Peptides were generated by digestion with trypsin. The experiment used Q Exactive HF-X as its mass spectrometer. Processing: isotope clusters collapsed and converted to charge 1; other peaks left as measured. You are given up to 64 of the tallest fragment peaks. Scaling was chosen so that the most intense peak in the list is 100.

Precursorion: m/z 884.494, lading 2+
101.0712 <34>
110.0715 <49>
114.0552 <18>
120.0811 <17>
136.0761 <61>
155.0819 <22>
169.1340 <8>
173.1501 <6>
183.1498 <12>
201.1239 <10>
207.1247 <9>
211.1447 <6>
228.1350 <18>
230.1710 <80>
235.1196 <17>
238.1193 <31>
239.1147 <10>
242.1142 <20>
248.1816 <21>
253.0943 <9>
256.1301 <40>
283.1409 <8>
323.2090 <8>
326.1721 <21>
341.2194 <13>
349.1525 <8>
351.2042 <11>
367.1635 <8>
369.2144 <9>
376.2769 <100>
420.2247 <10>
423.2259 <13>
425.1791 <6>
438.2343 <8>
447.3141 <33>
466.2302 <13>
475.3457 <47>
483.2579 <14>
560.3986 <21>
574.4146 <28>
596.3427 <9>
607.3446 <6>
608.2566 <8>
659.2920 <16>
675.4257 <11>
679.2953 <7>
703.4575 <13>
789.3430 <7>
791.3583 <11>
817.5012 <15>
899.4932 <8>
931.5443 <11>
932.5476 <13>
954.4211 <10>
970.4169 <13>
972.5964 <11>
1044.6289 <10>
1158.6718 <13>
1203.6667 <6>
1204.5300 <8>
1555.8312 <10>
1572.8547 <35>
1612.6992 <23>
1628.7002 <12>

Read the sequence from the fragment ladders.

Precursor neutral mass is 1766.973 Da (m/z 884.494, charge state 2+).

Here is the y series, read from the C-terminus and starting from water plus a proton (19.018):
y1 376.2769: +357.2591 = K(+229.16)
y2 475.3457: +99.0688 = V
y3 574.4146: +99.0689 = V
y4 703.4575: +129.0429 = E
y5 817.5012: +114.0437 = N
y6 931.5443: +114.0431 = N
y7 1044.6289: +113.0846 = L/I
y8 1158.6718: +114.0429 = N
Subtract the last y ion from the whole peptide (MH+): 609.31 = an open gap

b series, N-terminal end first, starting from the mass of a proton (1.007):
b1 114.0552: +113.0479 = A with the terminal +42.01
b2 242.1142: +128.0590 = Q

Between the cleavages of b 242.1142 and y 1158.6718, by the precursor mass: 368.20 = an open gap

Reading, N- to C-terminus: (+42.01)-AQ[gap 368.20]NLNNEVVK(+229.16) (unresolved stretches are given as masses). I and L are not distinguished.

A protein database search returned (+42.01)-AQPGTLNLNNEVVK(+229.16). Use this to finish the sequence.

PGTL accounts for the 368.20 gap (calc. 368.206).
Calculated mass 1766.973 Da; observed 1766.973 Da.

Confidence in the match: high, 99%
Labelled peaks: {"imm Q": 101.0712, "b1": 114.0552, "tag ion": 230.1710, "int PGT-H2O": 238.1193, "b2": 242.1142, "int PGT": 256.1301, "int QPG": 283.1409, "int LNL": 341.2194, "int PGTL": 369.2144, "y1": 376.2769, "y2": 475.3457, "int PGTLN": 483.2579, "y3": 574.4146, "int PGTLNL": 596.3427, "y4": 703.4575, "y5": 817.5012, "y6": 931.5443, "y7": 1044.6289, "y8": 1158.6718}